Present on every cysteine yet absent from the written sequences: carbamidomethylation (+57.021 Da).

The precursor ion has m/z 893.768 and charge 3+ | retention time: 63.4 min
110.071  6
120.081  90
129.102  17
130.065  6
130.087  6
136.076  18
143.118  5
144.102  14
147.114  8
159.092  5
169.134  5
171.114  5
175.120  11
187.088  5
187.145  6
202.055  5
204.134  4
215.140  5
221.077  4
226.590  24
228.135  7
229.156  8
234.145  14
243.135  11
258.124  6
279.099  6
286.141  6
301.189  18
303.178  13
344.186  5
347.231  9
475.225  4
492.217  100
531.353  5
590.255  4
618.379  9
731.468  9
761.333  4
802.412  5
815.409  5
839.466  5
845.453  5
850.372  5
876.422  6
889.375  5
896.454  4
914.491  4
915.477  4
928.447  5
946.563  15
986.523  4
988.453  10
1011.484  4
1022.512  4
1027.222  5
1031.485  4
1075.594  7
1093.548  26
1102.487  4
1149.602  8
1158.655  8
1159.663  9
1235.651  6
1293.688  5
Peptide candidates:
- DDIKECQVNLDNCESQLSALLSK [99%]
Mods: only the fixed ones | Calculated monoisotopic mass: 2678.2527 Da | Share of listed intensity explained: 19% | Cleavages seen: 12 of 22
Peak labels:
110.071  6 "?"
120.081  90 "?"
129.102  17 "y1-H2O+"
130.065  6 "?"
130.087  6 "y1-NH3+"
136.076  18 "?"
143.118  5 "?"
144.102  14 "?"
147.114  8 "y1+"
159.092  5 "?"
169.134  5 "?"
171.114  5 "?"
175.120  11 "?"
187.088  5 "?"
187.145  6 "?"
202.055  5 "?"
204.134  4 "?"
215.140  5 "?"
221.077  4 "?"
226.590  24 "?"
228.135  7 "?"
229.156  8 "?"
234.145  14 "y2+"
243.135  11 "?"
258.124  6 "?"
279.099  6 "?"
286.141  6 "?"
301.189  18 "?"
303.178  13 "?"
344.186  5 "?"
347.231  9 "y3+"
475.225  4 "?"
492.217  100 "?"
531.353  5 "y5+"
590.255  4 "?"
618.379  9 "y6+"
731.468  9 "y7+"
761.333  4 "?"
802.412  5 "?"
815.409  5 "?"
839.466  5 "?"
845.453  5 "?"
850.372  5 "?"
876.422  6 "?"
889.375  5 "b7+"
896.454  4 "?"
914.491  4 "?"
915.477  4 "?"
928.447  5 "?"
946.563  15 "y9+"
986.523  4 "?"
988.453  10 "b8+"
1011.484  4 "?"
1022.512  4 "?"
1027.222  5 "?"
1031.485  4 "y18-NH3++"
1075.594  7 "y10+"
1093.548  26 "?"
1102.487  4 "b9+"
1149.602  8 "?"
1158.655  8 "?"
1159.663  9 "?"
1235.651  6 "y11+"
1293.688  5 "?"

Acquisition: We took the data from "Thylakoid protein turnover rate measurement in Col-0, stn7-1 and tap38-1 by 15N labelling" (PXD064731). In terms of species, the sample is from Arabidopsis thaliana. Thylakoid proteins reduced (TCEP), alkylated (iodoacetamide), trypsin in-solution digest, C18 desalting; nano-LC (Ultimate 3000, PepMap C18) on Orbitrap Exploris 240 with a long acetonitrile gradient; 15N metabolic labelling for turnover. Sample details: strain: Col-0; genotype: wild type; treatment: 15N metabolic labelling. Proteolysis: trypsin. Precursors were fragmented using HCD; instrument: Orbitrap Exploris 240.